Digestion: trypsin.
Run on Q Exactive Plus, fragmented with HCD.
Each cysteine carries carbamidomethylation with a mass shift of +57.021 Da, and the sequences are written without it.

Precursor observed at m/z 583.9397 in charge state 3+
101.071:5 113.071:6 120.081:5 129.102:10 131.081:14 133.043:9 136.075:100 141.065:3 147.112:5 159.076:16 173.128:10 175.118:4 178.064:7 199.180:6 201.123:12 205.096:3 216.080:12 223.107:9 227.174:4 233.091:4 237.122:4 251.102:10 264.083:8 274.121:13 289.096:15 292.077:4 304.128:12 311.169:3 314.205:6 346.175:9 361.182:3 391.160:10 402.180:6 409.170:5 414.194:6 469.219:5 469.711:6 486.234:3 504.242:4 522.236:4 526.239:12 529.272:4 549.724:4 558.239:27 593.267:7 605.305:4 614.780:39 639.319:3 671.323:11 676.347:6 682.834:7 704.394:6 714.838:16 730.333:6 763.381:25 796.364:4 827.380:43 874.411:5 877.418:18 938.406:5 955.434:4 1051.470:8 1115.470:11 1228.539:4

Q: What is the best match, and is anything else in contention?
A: GTYSIICQPHANGGM[+15.9949]K (confident, 99%)

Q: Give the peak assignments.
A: y1 at 147.112; y5 at 522.236; y6 at 593.267; y7 at 730.333; y8 at 827.380; y8++ at 414.194; y9 at 955.434; y10 at 1115.470; y10++ at 558.239; y11++ at 614.780; y12++ at 671.323; y13++ at 714.838; y14++ at 796.364; b2 at 159.076; b4 at 409.170; y1-H2O at 129.102; y6-CH4SO at 529.272; y8-CH4SO at 763.381; y9-NH3 at 938.406; y9-NH3++ at 469.711; y10-CH4SO at 1051.470; y10-CH4SO++ at 526.239; y10-NH3++ at 549.724; y12-CH4SO++ at 639.319; y13-CH4SO++ at 682.834; b2-H2O at 141.065; b3-H2O at 304.128; b4-H2O at 391.160; b5-H2O at 504.242; a2 at 131.081; SI-CO internal at 173.128; II-CO internal at 199.180; SI internal at 201.123; YS-CO internal at 223.107; II internal at 227.174; YS-H2O internal at 233.091; YS internal at 251.102; IC internal at 274.121; CQ internal at 289.096; SII internal at 314.205; ICQ internal at 402.180; Imm-Q at 101.071; Imm-C(cam) at 133.043; Imm-Y at 136.075
Further peaks fit a co-eluting peptide: CMNSAMLGER, 2+, precursor 584.75. Ions: y1 at 175.118; b2 at 292.077; y3 at 361.182; y5 at 605.305; y6 at 676.347; y8 at 877.418